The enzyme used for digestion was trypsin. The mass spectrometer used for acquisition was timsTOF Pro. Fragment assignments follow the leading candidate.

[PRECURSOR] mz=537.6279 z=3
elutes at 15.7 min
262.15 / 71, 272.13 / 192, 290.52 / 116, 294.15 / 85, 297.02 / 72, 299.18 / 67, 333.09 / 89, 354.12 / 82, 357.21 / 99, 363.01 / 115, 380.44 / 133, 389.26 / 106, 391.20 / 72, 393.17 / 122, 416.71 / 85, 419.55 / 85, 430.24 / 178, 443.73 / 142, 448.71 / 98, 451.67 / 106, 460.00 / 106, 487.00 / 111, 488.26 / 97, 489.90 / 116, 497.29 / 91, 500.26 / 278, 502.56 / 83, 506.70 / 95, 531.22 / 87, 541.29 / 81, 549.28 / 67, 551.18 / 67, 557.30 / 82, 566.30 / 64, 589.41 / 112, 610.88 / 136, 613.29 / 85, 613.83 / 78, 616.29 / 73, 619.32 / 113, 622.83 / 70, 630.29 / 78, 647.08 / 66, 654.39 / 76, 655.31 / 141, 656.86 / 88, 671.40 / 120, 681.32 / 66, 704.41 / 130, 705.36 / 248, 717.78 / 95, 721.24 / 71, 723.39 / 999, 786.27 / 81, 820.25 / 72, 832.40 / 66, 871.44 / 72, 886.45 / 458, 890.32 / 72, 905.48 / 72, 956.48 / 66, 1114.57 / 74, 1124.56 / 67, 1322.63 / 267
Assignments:
723.39  y6
886.45  y7
500.26  y8(2+)
272.13  b3
443.73  y7(2+)
497.29  y4
557.30  y9(2+)
613.83  y10(2+)
1114.57  b10
871.44  b8-17
549.28  internal-PEGHK
Match: AEAILNIYPEGHKR
Confidence in the match: 0.99
Other candidates: none close
Elemental formula: C72H115N21O21
Mass error: +2.6 ppm
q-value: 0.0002
Measured neutral mass: 1609.862 Da